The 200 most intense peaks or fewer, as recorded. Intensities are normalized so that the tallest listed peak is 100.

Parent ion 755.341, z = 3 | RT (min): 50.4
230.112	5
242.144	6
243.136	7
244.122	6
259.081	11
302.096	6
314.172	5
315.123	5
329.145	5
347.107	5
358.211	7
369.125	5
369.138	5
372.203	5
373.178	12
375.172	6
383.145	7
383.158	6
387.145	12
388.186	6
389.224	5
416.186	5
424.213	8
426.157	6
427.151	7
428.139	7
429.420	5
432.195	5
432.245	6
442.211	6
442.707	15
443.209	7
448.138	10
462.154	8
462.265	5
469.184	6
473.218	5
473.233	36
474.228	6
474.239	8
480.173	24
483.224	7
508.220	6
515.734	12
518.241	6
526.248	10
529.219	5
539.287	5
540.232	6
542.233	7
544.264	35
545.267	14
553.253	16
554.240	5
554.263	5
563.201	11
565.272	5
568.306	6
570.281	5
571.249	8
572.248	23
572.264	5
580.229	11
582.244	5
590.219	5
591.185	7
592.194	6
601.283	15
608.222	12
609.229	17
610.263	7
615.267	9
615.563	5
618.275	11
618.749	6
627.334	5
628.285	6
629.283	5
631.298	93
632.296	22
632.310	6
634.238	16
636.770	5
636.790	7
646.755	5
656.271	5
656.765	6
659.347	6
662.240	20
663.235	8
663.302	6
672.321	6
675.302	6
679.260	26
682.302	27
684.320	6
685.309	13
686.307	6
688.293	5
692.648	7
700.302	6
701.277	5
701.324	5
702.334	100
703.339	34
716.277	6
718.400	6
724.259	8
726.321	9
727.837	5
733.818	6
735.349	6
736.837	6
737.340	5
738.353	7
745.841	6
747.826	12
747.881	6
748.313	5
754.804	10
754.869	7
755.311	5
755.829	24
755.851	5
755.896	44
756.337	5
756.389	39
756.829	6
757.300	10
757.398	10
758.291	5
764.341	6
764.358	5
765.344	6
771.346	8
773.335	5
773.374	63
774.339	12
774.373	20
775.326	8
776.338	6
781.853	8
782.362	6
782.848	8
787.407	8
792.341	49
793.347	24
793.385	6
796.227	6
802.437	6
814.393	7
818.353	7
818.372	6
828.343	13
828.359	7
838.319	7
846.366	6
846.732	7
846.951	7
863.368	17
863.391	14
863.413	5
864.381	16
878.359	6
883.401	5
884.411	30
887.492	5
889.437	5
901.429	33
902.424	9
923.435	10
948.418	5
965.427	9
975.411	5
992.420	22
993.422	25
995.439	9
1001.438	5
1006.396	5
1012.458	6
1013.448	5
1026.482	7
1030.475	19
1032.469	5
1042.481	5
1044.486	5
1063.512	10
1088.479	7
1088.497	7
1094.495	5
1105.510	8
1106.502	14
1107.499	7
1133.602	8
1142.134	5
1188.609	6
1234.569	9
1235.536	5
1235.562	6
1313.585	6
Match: YSNDGAALAELEEQAASADKPN, very strong, 99%
Modified residues: none
Chemical formula: C94H146N26O39
Calculated mass: 2263.0240 Da
Precursor neutral mass: 2263.001 Da
Order not shown by the fragments: Y1-D4, G5-A6, P21-N22
Fragment assignments:
230.112 → y2
329.145 → internal EQA
358.211 → y3
369.138 → internal EEQ-H2O
387.145 → internal EEQ
442.211 → y9-H2O(2+)
442.707 → y9-NH3(2+)
443.209 → internal AELE
462.154 → b4-H2O
473.233 → y4
474.239 → y4 M+1
480.173 → b4
515.734 → y10(2+)
526.248 → y5-H2O
544.264 → y5
545.267 → y5 M+1
571.249 → y11-H2O(2+)
580.229 → a6
590.219 → b6-H2O
608.222 → b6
628.285 → y12-NH3(2+)
631.298 → y6
632.296 → y6 M+1
636.790 → y12(2+)
662.240 → b7-NH3
679.260 → b7
684.320 → y7-H2O
685.309 → y7-NH3
686.307 → y7-NH3 M+1
701.324 → y13(2+)
702.334 → y7
703.339 → y7 M+1
727.837 → y14-H2O(2+)
736.837 → y14(2+)
737.340 → y14(2+) M+1
773.374 → y8
774.339 → b8-H2O
774.373 → y8 M+1
775.326 → b8-NH3
792.341 → b8
793.347 → b8 M+1
793.385 → y15(2+)
846.366 → b9-NH3
863.391 → b9
883.401 → y9-H2O
884.411 → y9-NH3
901.429 → y9
902.424 → y9 M+1
975.411 → b10-NH3
992.420 → b10
993.422 → b10 M+1
1012.458 → y10-H2O
1013.448 → y10-NH3
1030.475 → y10
1042.481 → y21-NH3(2+)
1088.497 → b11-NH3
1105.510 → b11
1234.569 → b12
1235.562 → b12 M+1

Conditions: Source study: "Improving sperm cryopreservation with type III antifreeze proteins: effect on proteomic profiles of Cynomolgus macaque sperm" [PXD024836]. The sample: organism: Macaca fascicularis; material: sperm. Proteins were digested with trypsin. Instrument | timsTOF Pro.